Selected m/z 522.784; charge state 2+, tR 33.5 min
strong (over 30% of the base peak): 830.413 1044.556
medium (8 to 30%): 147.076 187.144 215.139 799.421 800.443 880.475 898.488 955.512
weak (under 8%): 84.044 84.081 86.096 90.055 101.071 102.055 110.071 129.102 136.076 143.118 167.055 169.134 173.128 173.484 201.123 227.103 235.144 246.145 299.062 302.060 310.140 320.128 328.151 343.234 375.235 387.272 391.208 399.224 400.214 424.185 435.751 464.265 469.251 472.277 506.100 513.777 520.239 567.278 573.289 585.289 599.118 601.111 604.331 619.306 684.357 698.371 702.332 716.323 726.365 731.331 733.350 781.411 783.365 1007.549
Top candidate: TLKEPETVGA
How sure: high
PTMs: none
Molecular formula: C45H77N11O17
Calculated mass: 1043.5499 Da
Backbone bonds with an ion: 7 of 9
Protein: Pericentriolar material 1 protein (PCM1, Q15154)
Organism: Homo sapiens
Residues whose order the peaks leave open: T1-L2, P5-E6
Matched peaks: {"84.044": "immonium E-18", "84.081": "immonium K-17", "86.096": "immonium L/I", "90.055": "y(1)", "102.055": "immonium E", "147.076": "y(2)", "173.128": "int TV-28", "187.144": "a(2)", "201.123": "int TV", "215.139": "b(2)", "227.103": "int EP", "246.145": "y(3)", "310.140": "int PET-18", "328.151": "int PET", "343.234": "b(3)", "391.208": "b(7)-18^2", "400.214": "b(7)^2", "469.251": "b(9)-18^2", "472.277": "b(4)", "513.777": "prec-18^2", "573.289": "y(6)", "698.371": "b(6)", "702.332": "y(7)", "781.411": "b(7)-18", "799.421": "b(7)", "880.475": "b(8)-18", "898.488": "b(8)", "955.512": "b(9)", "1044.556": "prec"}

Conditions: The sample was sourced from Homo sapiens. Sample details: run type: fraction series; strain: SK-N-MC expressing HLA-A*02:01; material: cells; health: Ewing sarcoma; treatment: untreated; extract: HLA class I peptides (bb7.2 immunoprecipitation); fraction: 1. The analysis was done without digesting the sample with a protease. Analysis was carried out on Orbitrap Fusion.